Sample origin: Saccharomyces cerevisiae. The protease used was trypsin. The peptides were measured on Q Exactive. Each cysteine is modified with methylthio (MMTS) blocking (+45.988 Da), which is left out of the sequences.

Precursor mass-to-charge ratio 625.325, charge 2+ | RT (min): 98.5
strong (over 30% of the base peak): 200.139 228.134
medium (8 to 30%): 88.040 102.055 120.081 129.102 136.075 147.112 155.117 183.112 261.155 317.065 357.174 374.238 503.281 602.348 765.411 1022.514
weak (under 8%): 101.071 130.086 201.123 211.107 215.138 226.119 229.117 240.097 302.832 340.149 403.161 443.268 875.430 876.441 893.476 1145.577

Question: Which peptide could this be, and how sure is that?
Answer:
#1 NLEQYVELNK | 99%

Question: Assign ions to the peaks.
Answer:
| m/z | ion |
|---|---|
| 147.112 | y1 +K |
| 261.155 | y2 +N |
| 374.238 | y3 +L |
| 503.281 | y4 +E |
| 602.348 | y5 +V |
| 765.411 | y6 +Y |
| 893.476 | y7 +Q |
| 1022.514 | y8 +E |
| 228.134 | b2 +NL |
| 357.174 | b3 +E |
| 129.102 | y1-H2O |
| 130.086 | y1-NH3 |
| 876.441 | y7-NH3 |
| 211.107 | b2-NH3 |
| 340.149 | b3-NH3 |
| 200.139 | a2 |
| 201.123 | internal VE-CO |
| 229.117 | internal VE |
| 101.071 | immonium Q |
| 102.055 | immonium E |
| 136.075 | immonium Y |

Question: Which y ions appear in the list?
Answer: y1, y2, y3, y4, y5, y6, y7 and y8.

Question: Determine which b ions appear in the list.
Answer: b2 and b3.

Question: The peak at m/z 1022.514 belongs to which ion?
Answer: The peak at m/z 1022.514 belongs to y8, i.e. the last 8 residues (EQYVELNK), charge 1+.